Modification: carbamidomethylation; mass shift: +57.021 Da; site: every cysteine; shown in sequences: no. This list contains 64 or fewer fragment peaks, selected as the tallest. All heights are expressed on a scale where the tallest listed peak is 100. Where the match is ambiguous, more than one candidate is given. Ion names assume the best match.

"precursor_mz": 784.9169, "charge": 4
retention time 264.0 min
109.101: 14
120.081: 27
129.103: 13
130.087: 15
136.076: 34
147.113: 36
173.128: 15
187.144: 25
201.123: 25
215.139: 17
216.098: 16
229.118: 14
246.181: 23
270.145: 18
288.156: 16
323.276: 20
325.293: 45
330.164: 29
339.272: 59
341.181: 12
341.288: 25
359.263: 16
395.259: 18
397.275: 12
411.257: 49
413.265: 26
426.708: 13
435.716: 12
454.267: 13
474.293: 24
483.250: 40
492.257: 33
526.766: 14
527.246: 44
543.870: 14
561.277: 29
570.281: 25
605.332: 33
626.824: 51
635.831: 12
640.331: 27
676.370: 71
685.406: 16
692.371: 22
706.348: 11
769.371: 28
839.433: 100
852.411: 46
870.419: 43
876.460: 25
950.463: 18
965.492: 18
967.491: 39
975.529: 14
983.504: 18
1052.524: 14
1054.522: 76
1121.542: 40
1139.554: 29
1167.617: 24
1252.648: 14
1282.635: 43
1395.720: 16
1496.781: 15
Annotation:
y7 839.433
y9 1054.522
y6 676.370
b8-H2O 852.411
b5 527.246
y11 1282.635
b8 870.419
y8 967.491
y1 147.113
imm(Y) 136.076
y5 605.332
int(TLD) 330.164
b11-H2O 1139.554
b7 769.371
b6 640.331
int(TI-CO) 187.144
int(IS) 201.123
y10 1167.617
y4 474.293
y2 246.181
b9-H2O 965.492
b9 983.504
y8-NH3 950.463
int(ISS-H2O) 270.145
int(TI) 215.139
int(ISS) 288.156
y3 359.263
int(SQ) 216.098
y12 1395.720
y1-NH3 130.087
int(IS-CO) 173.128
int(LD) 229.118
b12-H2O 1252.648
b10-H2O 1052.524
y1-H2O 129.103
Putative peptide: SPENVIETISSLLASVTLDLSQYAMDIVK
Reliability: 0.98
Calculated mass: 3135.6261 Da; Source protein: Stalled ribosome sensor GCN1 (GCN1, Q92616); Residues: 273-301; Protein's organism: Homo sapiens; Measured neutral mass: 3135.638 Da; Order not fixed by the main ion series: S1-V5, S10-T17

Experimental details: The sample originates from Homo sapiens. The sample: material: cell line; strain: SNU119. The protease used was trypsin. Precursor fragmentation: HCD.